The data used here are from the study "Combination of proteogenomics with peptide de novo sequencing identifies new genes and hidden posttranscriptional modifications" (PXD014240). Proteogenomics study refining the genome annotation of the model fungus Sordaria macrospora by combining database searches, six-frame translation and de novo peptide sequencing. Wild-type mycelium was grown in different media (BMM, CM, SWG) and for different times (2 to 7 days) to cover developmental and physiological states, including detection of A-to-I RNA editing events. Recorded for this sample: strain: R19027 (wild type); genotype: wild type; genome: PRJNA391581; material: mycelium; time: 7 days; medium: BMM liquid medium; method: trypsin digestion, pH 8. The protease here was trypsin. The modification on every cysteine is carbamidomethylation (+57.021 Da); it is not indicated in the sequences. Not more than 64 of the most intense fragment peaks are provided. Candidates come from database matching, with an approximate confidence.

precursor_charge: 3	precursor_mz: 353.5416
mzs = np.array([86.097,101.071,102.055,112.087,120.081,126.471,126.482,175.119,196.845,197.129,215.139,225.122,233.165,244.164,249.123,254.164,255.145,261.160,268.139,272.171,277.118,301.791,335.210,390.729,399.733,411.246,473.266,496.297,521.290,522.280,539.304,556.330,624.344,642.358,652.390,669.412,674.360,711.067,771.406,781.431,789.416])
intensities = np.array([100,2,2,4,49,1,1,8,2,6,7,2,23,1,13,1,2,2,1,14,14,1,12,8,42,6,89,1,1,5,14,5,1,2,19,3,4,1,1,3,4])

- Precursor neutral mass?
  1057.603 Da, obtained as 3 × (m/z − 1.00728).

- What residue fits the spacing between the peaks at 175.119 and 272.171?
  The spacing of 97.052 matches proline (P), whose residue mass is 97.053.

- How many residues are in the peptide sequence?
  8 residues long.

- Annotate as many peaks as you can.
  - 175.12: y(1) +R
- 272.17: y(2) +P
- 556.33: y(4) +QR
- 669.41: y(5) +I
- 335.21: y(5)^2
- 399.73: y(6)^2 +E
- 473.27: y(7)^2 +F
- 261.16: b(2) +LF
- 255.15: y(2)-NH3
- 411.25: y(3)-NH3
- 539.30: y(4)-NH3
- 652.39: y(5)-NH3
- 781.43: y(6)-NH3
- 390.73: y(6)-H2O^2
- 233.17: a(2)
- 249.12: int FE-CO
- 277.12: int FE
- 86.10: L/I immonium
- 101.07: Q immonium
- 102.06: E immonium
- 112.09: R-NH3 immonium
- 120.08: F immonium

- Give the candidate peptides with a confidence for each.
  LFEIQRPR
ID confidence: firm, 99%

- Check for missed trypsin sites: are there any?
  It has none.

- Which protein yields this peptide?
  RNA helicase (SMACR_07645, A0A8S8ZWU4), residues 312 to 319.